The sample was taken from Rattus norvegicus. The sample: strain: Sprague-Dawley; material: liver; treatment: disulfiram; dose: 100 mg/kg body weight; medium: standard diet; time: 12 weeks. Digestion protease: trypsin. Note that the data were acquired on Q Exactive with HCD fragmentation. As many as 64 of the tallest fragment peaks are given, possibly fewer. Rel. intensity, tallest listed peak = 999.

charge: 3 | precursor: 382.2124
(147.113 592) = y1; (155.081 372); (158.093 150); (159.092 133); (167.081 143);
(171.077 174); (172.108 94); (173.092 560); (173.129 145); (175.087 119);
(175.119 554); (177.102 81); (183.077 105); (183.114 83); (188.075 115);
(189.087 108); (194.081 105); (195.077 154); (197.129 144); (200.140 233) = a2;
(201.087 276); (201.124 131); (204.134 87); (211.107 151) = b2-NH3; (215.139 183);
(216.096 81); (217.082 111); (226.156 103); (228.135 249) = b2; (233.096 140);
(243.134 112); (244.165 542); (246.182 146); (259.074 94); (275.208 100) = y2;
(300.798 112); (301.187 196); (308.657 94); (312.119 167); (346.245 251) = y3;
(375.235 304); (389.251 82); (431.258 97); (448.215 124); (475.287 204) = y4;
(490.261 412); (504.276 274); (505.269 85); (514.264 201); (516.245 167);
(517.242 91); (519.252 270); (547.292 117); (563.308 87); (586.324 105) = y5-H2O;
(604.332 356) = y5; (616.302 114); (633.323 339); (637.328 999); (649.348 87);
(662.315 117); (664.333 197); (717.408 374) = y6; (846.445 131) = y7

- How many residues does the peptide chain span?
  It has 10 residues.

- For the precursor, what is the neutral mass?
  Take the m/z, subtract 1.00728, multiply what remains by 3, and you get 1143.615 Da.

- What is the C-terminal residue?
  It is lysine (K).

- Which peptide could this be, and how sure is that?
  #1 VQAELEEAKK - 99%

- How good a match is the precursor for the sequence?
  m/z (calc) = 382.2118; error = +1.6 ppm.

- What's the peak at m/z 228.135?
  The ion b2 gives the peak at m/z 228.135; it corresponds to the first 2 residues (VQ), charge 1+.

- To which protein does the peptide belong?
  Lamin B2 (Lmnb2, D3ZLC1), residues 120 to 129.

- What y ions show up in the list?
  y1, y2, y3, y4, y5, y6 and y7.